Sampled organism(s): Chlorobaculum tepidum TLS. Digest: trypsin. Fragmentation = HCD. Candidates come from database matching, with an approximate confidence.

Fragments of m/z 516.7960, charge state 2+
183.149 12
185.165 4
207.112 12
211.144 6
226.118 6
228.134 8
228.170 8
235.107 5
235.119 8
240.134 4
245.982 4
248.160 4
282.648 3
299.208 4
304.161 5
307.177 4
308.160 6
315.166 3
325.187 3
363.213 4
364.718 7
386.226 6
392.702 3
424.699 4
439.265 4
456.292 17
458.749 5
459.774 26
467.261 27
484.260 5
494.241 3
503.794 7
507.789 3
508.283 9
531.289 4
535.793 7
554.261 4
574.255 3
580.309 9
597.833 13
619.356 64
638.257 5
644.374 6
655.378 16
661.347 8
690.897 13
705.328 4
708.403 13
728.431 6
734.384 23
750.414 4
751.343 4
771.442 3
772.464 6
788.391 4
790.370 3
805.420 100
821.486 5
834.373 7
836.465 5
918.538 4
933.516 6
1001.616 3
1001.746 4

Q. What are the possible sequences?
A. VKADYPLAR [near certain]

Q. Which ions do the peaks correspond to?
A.
456.292 → y4
619.356 → y5
734.384 → y6
805.420 → y7
933.516 → y8
467.261 → y8^2
228.170 → b2
299.208 → b3
439.265 → y4-NH3
788.391 → y7-NH3
458.749 → y8-NH3^2
211.144 → b2-NH3
507.789 → parent-H2O^2
508.283 → parent-NH3^2
315.166 → int KAD